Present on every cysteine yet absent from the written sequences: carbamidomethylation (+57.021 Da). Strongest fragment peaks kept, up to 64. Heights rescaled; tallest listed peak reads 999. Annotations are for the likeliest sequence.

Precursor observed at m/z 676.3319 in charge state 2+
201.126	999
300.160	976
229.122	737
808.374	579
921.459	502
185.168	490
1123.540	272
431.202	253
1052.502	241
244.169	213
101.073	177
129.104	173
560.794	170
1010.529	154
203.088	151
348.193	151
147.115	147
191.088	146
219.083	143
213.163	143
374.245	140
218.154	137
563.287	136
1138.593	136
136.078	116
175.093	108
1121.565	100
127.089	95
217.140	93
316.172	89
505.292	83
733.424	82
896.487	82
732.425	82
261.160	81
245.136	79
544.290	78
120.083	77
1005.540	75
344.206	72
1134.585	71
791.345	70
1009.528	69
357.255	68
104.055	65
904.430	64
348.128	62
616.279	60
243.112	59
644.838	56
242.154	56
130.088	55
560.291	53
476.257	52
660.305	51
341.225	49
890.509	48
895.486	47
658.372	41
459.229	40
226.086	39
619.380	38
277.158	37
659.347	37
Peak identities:
ion	m/z
Imm-Q	101.073
Imm-M	104.055
y1-18	129.104
y1-17	130.088
y1	147.115
int(AM-28)	175.093
a2	201.126
int(AM)	203.088
int(ML-28)	217.140
b2	229.122
int(ML)	245.136
y2	261.160
b3	300.160
int(IAM)	316.172
y3	348.193
b4	431.202
y4-17	459.229
y4	476.257
b5	544.290
y5	563.287
y6-17	660.305
y7-17	791.345
y7	808.374
y8-17	904.430
y8	921.459
y9	1052.502
y10	1123.540
Proposed peptide: DIAMLMNSQSNK (secure, 99%)
Molecular formula: C54H94N16O20S2
Matched intensity: 64%
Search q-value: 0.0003
Organism: Brochothrix thermosphacta
Observed mass: 1350.649 Da

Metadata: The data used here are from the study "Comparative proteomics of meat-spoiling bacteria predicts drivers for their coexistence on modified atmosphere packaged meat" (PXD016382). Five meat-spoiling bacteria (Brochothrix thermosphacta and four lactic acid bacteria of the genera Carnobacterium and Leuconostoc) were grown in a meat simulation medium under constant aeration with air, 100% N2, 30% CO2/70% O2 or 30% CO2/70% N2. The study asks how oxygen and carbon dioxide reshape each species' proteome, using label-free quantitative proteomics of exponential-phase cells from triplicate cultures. The sample: material: bacterial cells; medium: meat simulation medium; time: exponential growth phase. For digestion, trypsin was used. Tandem mass spectra were obtained on Q Exactive HF-X by means of HCD fragmentation.